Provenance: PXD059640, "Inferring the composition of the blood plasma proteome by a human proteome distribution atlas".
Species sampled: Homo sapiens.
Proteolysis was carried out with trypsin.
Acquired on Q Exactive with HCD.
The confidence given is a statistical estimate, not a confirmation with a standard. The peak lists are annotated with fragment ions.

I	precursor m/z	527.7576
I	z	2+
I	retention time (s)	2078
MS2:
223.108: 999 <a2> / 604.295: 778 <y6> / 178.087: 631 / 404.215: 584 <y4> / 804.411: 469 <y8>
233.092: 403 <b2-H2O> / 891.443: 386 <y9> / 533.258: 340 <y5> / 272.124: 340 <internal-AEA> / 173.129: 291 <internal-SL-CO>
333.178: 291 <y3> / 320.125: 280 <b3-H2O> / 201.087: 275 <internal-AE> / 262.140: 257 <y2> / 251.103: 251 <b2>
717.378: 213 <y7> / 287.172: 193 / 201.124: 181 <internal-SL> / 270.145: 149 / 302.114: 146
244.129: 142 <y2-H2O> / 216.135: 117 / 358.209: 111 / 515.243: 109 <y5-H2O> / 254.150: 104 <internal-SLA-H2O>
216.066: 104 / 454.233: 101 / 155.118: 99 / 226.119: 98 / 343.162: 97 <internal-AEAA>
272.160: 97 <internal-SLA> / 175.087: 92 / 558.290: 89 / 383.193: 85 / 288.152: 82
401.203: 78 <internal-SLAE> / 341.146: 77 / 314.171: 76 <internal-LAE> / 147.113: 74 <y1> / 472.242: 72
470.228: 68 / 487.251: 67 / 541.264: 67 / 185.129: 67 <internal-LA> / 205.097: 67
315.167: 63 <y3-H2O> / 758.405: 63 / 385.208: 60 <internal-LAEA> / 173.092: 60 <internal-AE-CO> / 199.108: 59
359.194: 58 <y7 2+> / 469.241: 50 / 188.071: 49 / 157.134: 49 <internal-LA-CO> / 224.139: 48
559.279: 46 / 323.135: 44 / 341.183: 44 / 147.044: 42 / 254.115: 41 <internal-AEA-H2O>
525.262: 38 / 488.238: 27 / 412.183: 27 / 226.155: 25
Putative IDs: {"YSSLAEAAS[Formyl]K": "90%"}
Theoretical neutral mass: 1053.4979 Da
Explained intensity: 71%
Organism: Homo sapiens
Observed mass: 1053.501 Da
Residues whose order the peaks leave open: none